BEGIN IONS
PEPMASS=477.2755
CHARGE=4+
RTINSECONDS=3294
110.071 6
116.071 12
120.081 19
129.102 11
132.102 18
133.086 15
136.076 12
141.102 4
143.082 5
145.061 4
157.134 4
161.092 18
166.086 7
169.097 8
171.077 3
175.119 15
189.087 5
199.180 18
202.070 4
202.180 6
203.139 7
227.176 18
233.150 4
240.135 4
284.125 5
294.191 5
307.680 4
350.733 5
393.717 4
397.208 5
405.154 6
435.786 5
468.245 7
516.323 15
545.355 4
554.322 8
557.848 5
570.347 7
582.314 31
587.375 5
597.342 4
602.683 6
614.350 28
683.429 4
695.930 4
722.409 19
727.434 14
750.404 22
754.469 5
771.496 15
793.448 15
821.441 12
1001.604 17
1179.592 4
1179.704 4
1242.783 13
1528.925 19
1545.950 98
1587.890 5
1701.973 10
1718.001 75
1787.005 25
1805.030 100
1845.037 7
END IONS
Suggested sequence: TSGDFRKLMVALAKGRR (99%)
Modified residues: none
Precursor error: -0.1 ppm
Cleavages seen: 11 of 16
Residues whose order the peaks leave open: G3-D4, F5-R6, A13-R16
Assignments:
| m/z | ion |
|---|---|
| 120.081 | immonium F |
| 145.061 | internal SG |
| 161.092 | a2 |
| 171.077 | b2-18 |
| 175.119 | y1 |
| 189.087 | b2 |
| 294.191 | y5^2 |
| 350.733 | y6^2 |
| 435.786 | y8^2 |
| 545.355 | internal FRKL |
| 557.848 | y10^2 |
| 570.347 | y5-17 |
| 587.375 | y5 |
| 683.429 | y6-17 |
| 754.469 | y7-17 |
| 771.496 | y7 |
| 1001.604 | y9 |
| 1242.783 | y11 |
| 1528.925 | y13-17 |
| 1545.950 | y13 |
| 1718.001 | y15 |
| 1805.030 | y16 |

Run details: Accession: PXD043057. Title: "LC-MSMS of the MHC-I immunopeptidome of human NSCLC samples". The sample was sourced from Homo sapiens. Sample details: material: lung tumor tissue; clinical group: non-small cell lung carcinoma; extract: MHC class I immunoprecipitation (W6/32), eluted peptides. No protease was used to prepare these peptides. Measurements were performed with orbitrap as the instrument.